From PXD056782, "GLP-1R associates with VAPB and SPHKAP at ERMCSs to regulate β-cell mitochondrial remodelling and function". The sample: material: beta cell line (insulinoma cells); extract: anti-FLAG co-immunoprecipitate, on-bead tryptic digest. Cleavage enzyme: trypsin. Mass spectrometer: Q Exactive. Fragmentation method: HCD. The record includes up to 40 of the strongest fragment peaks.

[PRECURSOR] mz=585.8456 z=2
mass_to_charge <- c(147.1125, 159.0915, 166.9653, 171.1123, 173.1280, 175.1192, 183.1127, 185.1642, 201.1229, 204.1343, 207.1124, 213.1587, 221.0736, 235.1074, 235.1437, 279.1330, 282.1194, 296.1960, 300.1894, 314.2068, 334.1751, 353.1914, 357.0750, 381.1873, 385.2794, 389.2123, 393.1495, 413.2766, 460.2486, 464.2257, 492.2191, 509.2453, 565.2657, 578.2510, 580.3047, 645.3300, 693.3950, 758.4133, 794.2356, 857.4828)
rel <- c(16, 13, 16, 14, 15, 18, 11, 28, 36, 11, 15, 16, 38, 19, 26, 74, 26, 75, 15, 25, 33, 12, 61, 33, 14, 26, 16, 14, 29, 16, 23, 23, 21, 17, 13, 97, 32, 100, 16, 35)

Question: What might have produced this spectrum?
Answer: LSLVIGQAGQGK - 0.99

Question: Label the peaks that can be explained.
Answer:
ion	m/z
y1	147.1125
y2	204.1343
y4	389.2123
y5	460.2486
y7	645.3300
y8	758.4133
y9	857.4828
b2	201.1229
b3	314.2068
b4	413.2766
b2-H2O	183.1127
b3-H2O	296.1960
a2	173.1280
a4	385.2794
internal IG	171.1123
internal LV-CO	185.1642
internal LV	213.1587
internal SLV	300.1894

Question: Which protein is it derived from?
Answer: Telomerase protein component 1 (Tep1, O08653), residues 1176 to 1187.